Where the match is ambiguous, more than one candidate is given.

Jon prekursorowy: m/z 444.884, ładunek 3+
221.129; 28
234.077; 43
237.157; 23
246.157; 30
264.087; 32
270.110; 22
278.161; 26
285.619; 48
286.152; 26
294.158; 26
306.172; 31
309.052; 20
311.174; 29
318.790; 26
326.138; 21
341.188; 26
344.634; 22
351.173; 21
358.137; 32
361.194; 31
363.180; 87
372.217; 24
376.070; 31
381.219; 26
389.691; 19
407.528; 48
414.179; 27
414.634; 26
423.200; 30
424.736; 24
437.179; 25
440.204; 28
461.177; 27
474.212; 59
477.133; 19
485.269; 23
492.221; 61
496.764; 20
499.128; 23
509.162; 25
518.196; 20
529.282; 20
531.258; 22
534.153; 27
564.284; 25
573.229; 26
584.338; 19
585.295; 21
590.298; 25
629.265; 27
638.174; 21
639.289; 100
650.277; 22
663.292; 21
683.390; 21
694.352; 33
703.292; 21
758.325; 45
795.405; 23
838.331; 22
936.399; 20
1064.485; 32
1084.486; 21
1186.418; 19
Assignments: 363.18 y3, 474.21 y4-H2O, 492.22 y4, 639.29 y5, 694.35 b6, 936.40 y8-H2O, 1064.49 y9-H2O
Call: LHKAEDFEGMR [0.90]
PTMs: none | Intensity explained: 21% | Cleavages seen: 3 of 10 | Taxon: Caulobacter vibrioides | Residues the ladder does not order: L1-D6, G9-R11

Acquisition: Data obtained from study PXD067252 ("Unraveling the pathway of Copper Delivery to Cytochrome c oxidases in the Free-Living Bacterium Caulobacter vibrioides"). The biological source of the sample is Caulobacter vibrioides NA1000. The sample: strain: NA1000; material: whole cells. The protein sample was treated with trypsin for digestion. Source instrument: timsTOF Pro.